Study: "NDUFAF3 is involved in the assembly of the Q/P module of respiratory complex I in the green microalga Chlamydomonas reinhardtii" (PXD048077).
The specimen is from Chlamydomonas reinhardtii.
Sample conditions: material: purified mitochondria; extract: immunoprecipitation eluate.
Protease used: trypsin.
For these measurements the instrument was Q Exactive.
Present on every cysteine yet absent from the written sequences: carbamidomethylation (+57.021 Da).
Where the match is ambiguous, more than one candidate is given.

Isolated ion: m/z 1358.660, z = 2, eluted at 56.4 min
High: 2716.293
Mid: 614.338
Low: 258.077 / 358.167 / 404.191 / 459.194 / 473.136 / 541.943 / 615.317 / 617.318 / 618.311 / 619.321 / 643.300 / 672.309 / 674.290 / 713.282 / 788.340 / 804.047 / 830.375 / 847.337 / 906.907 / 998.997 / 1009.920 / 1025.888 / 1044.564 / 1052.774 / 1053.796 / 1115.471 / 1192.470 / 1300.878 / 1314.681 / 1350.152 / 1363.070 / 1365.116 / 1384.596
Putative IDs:
* CPVVDTWWQTETGNAMLIPLPCK (0.60)
Observed mass: 2715.305 Da
Ions assigned:
  2716.293 precursor
  614.338 y5
  1350.152 precursor-NH3^2
  404.191 y3
  672.309 b6
  1314.681 y12
  1384.596 b11-H2O